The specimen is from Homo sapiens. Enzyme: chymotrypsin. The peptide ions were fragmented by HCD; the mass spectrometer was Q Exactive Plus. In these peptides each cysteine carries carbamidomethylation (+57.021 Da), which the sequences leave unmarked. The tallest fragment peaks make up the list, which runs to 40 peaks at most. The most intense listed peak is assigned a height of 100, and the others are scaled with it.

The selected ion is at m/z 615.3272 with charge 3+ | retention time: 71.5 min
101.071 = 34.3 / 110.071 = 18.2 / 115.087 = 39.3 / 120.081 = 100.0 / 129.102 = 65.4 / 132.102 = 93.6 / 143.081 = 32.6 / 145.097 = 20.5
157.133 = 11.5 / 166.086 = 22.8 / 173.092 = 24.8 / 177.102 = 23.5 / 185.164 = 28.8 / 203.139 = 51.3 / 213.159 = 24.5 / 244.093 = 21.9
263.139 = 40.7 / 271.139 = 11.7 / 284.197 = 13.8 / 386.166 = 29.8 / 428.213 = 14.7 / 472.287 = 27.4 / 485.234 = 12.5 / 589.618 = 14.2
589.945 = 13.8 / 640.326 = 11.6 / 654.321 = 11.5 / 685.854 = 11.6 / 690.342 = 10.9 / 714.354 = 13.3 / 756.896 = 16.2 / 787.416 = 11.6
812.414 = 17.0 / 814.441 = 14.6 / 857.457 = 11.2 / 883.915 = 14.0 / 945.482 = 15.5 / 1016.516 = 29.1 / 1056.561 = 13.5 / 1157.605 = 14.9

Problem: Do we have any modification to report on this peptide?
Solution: No, none to report.

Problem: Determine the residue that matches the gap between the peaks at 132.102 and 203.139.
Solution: The gap equals 71.037 and corresponds to alanine (A), which has a residue mass of 71.037.

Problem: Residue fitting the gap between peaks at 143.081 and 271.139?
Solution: Observed difference: 128.058. Matching residue: glutamine (Q). Residue mass: 128.059.

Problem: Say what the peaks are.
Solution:
| m/z | ion |
|---|---|
| 132.102 | y1 |
| 203.139 | y2 |
| 115.087 | a2 |
| 101.071 | imm. Q |
| 143.081 | b2 |
| 386.166 | b4 |
| 812.414 | b15-H2O²⁺ |
| 284.197 | internal LGI |
| 714.354 | b13²⁺ |
| 485.234 | b5 |
| 271.139 | b3 |
| 787.416 | y14²⁺ |

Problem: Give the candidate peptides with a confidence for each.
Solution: {"AAQDVAQRCKELGITAL": "confident, 99%"}

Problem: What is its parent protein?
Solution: Small ribosomal subunit protein uS11 (RPS14, P62263), residues 77 to 93.

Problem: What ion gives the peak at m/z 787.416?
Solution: Assignment for m/z 787.416: y14²⁺, i.e. the last 14 residues (DVAQRCKELGITAL), charge 2+.

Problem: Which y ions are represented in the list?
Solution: y1, y2 and y14.